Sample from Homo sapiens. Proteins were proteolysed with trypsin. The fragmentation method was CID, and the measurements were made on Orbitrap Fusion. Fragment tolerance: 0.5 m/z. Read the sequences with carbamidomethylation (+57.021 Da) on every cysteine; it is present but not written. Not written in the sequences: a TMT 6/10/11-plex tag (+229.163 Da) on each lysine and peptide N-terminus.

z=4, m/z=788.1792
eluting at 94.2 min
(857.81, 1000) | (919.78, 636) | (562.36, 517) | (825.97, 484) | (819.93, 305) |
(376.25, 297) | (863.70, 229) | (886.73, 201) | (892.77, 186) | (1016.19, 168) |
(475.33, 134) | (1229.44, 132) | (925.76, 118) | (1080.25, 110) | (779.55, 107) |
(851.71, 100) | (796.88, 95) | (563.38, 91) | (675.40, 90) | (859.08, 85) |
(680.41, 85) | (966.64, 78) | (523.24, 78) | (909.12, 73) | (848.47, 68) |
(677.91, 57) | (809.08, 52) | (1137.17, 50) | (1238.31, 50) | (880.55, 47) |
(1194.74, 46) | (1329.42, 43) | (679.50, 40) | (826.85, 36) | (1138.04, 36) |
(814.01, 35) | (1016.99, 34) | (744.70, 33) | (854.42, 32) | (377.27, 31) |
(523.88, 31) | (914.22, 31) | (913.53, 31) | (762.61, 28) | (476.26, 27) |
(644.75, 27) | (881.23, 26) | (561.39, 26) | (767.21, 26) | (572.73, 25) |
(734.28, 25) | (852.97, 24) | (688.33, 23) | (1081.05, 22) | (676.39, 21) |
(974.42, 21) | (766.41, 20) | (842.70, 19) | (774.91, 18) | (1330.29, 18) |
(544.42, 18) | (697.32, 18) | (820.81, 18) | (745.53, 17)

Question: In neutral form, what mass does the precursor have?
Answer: The expression (m/z − 1.00728) × 4 evaluates to 3148.688 Da.

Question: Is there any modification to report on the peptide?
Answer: No, none.

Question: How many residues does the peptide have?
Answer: Its length is 22 residues.

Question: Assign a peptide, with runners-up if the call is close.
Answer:
  TEIDKPSQMQVTDVQDNSISVK | near certain

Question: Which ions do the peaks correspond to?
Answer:
- y1+, 376.25
- y1+ 13C, 377.27
- y2+, 475.33
- y2+ 13C, 476.26
- y3+, 562.36
- y3+ 13C, 563.38
- y4+, 675.40
- y4+ 13C, 676.39
- b8++, 679.50
- b4+, 688.33
- y5+, 762.61
- b10++, 809.08
- b12++, 909.12
- b13++, 966.64
- b14++, 1016.19
- b15++, 1080.25
- b17++, 1194.74
- b18++, 1238.31